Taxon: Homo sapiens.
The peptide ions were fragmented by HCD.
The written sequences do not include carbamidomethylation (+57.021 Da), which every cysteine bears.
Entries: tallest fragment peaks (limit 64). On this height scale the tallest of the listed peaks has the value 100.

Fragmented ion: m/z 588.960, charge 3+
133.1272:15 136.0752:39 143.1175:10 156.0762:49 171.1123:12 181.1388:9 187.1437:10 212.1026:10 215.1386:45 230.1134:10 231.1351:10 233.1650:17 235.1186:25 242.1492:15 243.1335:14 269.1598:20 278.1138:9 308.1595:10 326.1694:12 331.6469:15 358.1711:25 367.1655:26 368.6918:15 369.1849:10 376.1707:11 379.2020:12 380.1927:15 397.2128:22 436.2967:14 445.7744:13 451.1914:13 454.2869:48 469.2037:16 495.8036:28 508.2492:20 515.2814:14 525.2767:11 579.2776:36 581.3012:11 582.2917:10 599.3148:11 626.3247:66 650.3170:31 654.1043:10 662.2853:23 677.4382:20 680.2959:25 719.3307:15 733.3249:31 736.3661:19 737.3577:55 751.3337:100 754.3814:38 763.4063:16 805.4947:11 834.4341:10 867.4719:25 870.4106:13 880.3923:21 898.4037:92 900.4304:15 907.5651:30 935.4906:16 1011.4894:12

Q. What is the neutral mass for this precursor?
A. 1763.858 Da [(m/z − 1.00728) × 3].

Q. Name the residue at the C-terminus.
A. Histidine, written H.

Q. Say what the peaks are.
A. 156.0762 y1 +H, 269.1598 y2 +L, 525.2767 y4 +QQ, 626.3247 y5 +T, 754.3814 y6 +Q, 867.4719 y7 +I, 235.1186 b2 +PH, 451.1914 b4 +SE, 680.2959 b7 +AGT, 751.3337 b8 +A, 376.1707 b8++, 898.4037 b9 +F, 1011.4894 b10 +I, 380.1927 y3-NH3, 508.2492 y4-NH3, 736.3661 y6-H2O, 737.3577 y6-NH3, 368.6918 y6-H2O++, 369.1849 y6-NH3++, 662.2853 b7-H2O, 331.6469 b7-H2O++, 733.3249 b8-H2O, 367.1655 b8-H2O++, 880.3923 b9-H2O, 870.4106 a9, 212.1026 QT-H2O internal, 230.1134 QT internal, 242.1492 IQ internal, 358.1711 QTQ internal

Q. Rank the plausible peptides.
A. PHSEAGTAFIQTQQLH
Confidence: confident, 99%

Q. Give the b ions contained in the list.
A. b2, b4, b7, b8, b9 and b10.

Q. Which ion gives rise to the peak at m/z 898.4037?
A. The peak at m/z 898.4037 is b9: the first 9 residues (PHSEAGTAF), charge 1+.

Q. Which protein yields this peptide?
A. Pyruvate kinase PKM (PKM, P14618), residues 4 to 19.

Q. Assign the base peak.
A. The signal at m/z 751.3337 corresponds to b8, namely the first 8 residues (PHSEAGTA), charge 1+.